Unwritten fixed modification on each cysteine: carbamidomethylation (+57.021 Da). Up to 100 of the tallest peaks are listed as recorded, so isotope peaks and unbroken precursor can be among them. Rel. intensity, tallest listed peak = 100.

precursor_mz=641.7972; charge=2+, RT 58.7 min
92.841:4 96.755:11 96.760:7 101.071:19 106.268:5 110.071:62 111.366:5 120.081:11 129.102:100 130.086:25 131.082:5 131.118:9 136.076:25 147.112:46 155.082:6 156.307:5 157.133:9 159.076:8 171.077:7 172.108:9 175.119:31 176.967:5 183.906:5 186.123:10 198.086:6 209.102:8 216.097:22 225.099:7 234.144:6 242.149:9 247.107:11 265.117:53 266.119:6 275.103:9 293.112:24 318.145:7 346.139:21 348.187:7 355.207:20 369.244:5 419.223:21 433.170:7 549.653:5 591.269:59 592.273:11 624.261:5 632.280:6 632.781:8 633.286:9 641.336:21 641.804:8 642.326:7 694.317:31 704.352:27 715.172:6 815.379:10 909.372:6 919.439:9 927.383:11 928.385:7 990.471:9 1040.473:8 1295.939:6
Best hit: EYASQIGDANSK
Match probability: 0.99
Modifications: none | Formula: C53H83N15O22 | Intensity explained: 59% | Bond coverage: 8 of 11 | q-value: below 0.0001 | From protein: Beta-catenin-like protein 1 (TRIADDRAFT_63564, B3RJ00) | Position in protein: 539-550 | Observed mass: 1281.580 Da
What each peak is:
- y1, 147.112
- y2, 234.144
- y3, 348.187
- y4, 419.223
- y6, 591.269
- y7, 704.352
- y9, 919.439
- y10, 990.471
- b2, 293.112
- y1-H2O, 129.102
- y1-NH3, 130.086
- y8-NH3, 815.379
- b2-H2O, 275.103
- b3-H2O, 346.139
- b4-H2O, 433.170
- a2, 265.117
- precursor-H2O^2, 632.781
- precursor-NH3^2, 633.286
- internal AS-CO, 131.082
- internal AS, 159.076
- internal SQ-H2O, 198.086
- internal SQ, 216.097
- internal QI, 242.149
- imm(Q), 101.071
- imm(Y), 136.076
- a2 iso1, 266.119
- y6 iso1, 592.273

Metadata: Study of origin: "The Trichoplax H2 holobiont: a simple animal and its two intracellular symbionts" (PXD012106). Sample from Trichoplax sp. H2. Conditions of this sample: material: whole animals. Protein cleavage by trypsin. Setup: Q Exactive, HCD.